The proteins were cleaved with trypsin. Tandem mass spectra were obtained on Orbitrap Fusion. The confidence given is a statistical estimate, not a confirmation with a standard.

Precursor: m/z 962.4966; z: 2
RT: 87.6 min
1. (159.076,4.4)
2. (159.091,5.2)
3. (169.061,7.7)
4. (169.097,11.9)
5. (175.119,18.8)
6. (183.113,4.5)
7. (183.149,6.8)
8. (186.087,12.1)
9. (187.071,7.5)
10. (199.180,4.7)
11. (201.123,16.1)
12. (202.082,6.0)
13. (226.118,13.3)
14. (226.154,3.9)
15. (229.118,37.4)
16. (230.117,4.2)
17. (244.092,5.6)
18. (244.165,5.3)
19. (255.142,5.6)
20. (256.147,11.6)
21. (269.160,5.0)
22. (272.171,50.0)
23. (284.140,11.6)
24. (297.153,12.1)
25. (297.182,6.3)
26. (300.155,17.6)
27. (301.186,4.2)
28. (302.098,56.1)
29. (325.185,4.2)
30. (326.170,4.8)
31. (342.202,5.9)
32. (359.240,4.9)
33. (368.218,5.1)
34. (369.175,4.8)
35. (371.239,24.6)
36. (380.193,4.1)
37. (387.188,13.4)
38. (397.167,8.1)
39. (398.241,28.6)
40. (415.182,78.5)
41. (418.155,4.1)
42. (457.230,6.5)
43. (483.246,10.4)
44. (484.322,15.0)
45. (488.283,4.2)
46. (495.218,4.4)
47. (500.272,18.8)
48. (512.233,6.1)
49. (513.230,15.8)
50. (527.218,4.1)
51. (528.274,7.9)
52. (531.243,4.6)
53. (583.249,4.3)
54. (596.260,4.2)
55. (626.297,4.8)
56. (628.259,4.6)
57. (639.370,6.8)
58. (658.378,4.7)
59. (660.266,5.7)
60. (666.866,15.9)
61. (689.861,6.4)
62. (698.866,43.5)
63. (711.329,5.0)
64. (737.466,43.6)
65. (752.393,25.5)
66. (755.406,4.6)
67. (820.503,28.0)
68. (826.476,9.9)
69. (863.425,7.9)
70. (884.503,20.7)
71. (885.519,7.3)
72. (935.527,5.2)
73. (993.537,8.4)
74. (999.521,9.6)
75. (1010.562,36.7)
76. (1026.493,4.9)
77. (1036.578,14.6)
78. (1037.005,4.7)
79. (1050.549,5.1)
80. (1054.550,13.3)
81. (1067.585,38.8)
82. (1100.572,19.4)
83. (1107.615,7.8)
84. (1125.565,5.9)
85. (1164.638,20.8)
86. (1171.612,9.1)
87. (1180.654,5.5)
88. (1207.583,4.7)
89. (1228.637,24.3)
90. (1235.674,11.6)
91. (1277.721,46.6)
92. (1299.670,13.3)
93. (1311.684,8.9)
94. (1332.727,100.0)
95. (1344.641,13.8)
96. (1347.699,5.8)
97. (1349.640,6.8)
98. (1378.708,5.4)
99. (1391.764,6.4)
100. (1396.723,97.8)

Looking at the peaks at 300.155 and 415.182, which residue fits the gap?
Measured gap 115.027 versus residue mass 115.027: a match to aspartate (D).

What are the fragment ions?
y14-CH4SO = 1332.73; y14 = 1396.72; b4 = 415.18; internal-DAD = 302.10; y2 = 272.17; y7 = 737.47; y14++ = 698.87; b2 = 229.12; y8-CH4SO = 820.50; y3 = 371.24; y12 = 1228.64; y12-CH4SO = 1164.64; y8 = 884.50; y10 = 1100.57; y9++ = 500.27; y1 = 175.12; b3 = 300.16; a2 = 201.12; y14-CH4SO++ = 666.87; internal-PAGATD = 513.23; y4 = 484.32; y10-CH4SO = 1036.58; a4 = 387.19; y13 = 1299.67; internal-PAG = 226.12; internal-PAGA = 297.15; internal-PA = 169.10; y13-CH4SO = 1235.67; y9 = 999.52; y11 = 1171.61; b4-H2O = 397.17; y11-CH4SO = 1107.62; internal-DA = 187.07; y14-H2O++ = 689.86; y2-NH3 = 255.14; y14-H2O = 1378.71; y9-CH4SO = 935.53; internal-DLP = 326.17; y15++ = 755.41; internal-DA-CO = 159.08

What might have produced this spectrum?
IDADLPAGATDM[+15.9949]PGVIVPR
Confidence: firm, 99%
Also possible: -

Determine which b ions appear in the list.
b2, b3 and b4.

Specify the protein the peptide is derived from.
Beta sliding clamp (dnaN, Q5LWV3, Ruegeria pomeroyi), residues 185 to 203.